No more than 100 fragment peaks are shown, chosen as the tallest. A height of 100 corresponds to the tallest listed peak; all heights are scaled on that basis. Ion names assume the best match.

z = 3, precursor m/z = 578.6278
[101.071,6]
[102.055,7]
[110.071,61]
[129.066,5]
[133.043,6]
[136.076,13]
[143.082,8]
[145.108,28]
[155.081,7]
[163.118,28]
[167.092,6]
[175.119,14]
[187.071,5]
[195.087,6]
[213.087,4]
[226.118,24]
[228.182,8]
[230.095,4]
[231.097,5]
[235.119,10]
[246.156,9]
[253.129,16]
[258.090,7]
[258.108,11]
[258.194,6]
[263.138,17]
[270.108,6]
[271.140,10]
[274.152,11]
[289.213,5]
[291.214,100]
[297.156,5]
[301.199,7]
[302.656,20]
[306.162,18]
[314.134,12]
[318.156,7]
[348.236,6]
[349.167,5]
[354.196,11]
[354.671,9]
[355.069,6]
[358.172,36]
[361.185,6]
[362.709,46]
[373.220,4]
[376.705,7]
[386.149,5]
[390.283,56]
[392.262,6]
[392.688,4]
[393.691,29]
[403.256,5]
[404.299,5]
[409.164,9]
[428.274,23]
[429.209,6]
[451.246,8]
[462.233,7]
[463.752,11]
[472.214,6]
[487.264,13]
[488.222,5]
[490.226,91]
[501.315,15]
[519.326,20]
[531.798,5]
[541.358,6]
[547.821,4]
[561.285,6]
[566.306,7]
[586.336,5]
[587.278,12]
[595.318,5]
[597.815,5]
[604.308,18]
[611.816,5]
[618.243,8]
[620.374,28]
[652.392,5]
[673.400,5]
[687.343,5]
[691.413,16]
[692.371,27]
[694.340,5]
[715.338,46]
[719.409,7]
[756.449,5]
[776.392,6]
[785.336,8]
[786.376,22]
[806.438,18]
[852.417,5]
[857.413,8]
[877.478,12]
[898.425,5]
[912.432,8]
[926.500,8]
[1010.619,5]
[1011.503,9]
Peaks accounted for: y1 +K(itraq4) = 291.21; y2 +V = 390.28; y3 +E = 519.33; y4 +T = 620.37; y5 +A = 691.41; y6 +D = 806.44; y7 +A = 877.48; b1 +(itraq4)-E = 274.15; b2 +S = 361.19; b3 +E = 490.23; b4 +P = 587.28; b5 +Q = 715.34; b6 +A = 786.38; b7 +A = 857.41; y3-H2O = 501.32; y5-H2O = 673.40; b3-H2O = 472.21; a1 = 246.16; a3 = 462.23; a5 = 687.34; int(AAD) = 258.11; int(QAA) = 271.14; int(PQA) = 297.16; int(SEP) = 314.13; imm Q = 101.07; imm E = 102.06; tag ion = 145.11
Candidate: (itraq4)-ESEPQAAADATEVK(itraq4) (prob. 99%)
Modified residues: an iTRAQ 4-plex tag on the N-terminus and an iTRAQ 4-plex tag on K14; Elemental formula: C67[13C]6H120N18[15N]2O28; Matched intensity: 43%; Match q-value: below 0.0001; Source protein: Brain acid soluble protein 1 (Basp1, Q91XV3); Observed mass: 1732.862 Da

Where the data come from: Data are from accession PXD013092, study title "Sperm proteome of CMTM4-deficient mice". Origin (species): Mus musculus. The sample was digested using trypsin. The mass spectrometer was Q Exactive.